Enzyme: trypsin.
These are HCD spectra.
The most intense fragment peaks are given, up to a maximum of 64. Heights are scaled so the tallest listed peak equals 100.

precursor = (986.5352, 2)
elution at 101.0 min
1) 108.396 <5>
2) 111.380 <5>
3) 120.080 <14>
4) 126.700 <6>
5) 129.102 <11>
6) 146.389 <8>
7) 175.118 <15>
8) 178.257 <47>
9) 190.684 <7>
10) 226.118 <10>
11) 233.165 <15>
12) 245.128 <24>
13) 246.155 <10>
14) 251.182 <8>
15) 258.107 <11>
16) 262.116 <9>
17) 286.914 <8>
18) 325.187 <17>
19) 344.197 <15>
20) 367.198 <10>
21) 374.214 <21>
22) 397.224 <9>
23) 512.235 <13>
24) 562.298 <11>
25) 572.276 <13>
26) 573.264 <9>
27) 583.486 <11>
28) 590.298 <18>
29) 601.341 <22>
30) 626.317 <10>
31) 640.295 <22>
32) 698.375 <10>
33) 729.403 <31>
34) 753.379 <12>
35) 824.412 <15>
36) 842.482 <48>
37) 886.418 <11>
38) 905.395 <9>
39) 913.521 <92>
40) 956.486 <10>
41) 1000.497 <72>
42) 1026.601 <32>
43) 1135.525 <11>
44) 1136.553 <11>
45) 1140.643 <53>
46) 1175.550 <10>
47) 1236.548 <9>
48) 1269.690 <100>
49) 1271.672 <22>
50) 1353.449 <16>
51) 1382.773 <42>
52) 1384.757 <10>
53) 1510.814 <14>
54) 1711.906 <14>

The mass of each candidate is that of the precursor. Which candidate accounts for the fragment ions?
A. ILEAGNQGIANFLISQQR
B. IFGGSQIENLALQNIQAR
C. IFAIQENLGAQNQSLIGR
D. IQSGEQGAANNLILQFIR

IFGGSQIENLALQNIQAR, choice B. Matched b and y ions per candidate: 1 for A, 13 for B, 2 for C and 2 for D.

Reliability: very strong, 99%
Assigned peaks: 120.080 imm F; 175.118 y1+; 233.165 a2+; 246.155 y2+; 262.116 internal FGG; 374.214 y3+; 562.298 a6+; 572.276 b6-H2O+; 573.264 b6-NH3+; 590.298 b6+; 601.341 y5+; 729.403 y6+; 842.482 y7+; 913.521 y8+; 1026.601 y9+; 1140.643 y10+; 1269.690 y11+; 1382.773 y12+; 1711.906 y16+